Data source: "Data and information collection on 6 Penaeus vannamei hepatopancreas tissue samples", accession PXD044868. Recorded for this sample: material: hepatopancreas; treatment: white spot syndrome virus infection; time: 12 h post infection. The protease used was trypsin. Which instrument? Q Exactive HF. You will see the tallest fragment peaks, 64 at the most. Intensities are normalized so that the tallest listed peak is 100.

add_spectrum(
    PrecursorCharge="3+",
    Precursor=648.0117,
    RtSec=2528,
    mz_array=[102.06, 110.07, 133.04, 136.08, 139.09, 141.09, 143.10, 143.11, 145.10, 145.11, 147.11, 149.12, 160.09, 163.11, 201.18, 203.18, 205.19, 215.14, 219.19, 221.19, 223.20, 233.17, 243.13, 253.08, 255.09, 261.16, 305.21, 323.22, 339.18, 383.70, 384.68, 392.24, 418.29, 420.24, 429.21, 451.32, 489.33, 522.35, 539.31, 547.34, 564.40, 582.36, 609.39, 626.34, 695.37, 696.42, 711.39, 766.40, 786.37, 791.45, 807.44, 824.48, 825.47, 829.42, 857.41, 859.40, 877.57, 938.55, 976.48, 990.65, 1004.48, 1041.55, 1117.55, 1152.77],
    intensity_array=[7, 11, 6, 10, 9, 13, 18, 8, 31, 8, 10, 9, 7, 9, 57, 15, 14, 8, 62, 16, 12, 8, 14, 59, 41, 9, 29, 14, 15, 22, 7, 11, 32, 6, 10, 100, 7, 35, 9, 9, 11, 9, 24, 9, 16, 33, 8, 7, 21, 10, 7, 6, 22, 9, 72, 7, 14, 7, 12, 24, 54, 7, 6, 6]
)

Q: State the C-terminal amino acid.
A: Lysine, K.

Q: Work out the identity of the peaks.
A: y1 (451.32), y2 (522.35), y3 (609.39), y4 (696.42), y5 (825.47), y6 (938.55), b1 (392.24), b2 (539.31), b3 (626.34), b4 (786.37), b5 (857.41), b6 (1004.48), y5-H2O (807.44), a5 (829.42), a6 (976.48), immonium E (102.06), immonium C(cam) (133.04)

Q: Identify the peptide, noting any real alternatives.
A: (itraq8)-SFSC(cam)AFLESSAK(itraq8)
Match probability: 99%

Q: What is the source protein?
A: small monomeric GTPase (C7M84_008054, A0A3R7M6R9), residues 137 to 148; the same sequence is also encoded elsewhere (other genes: 2).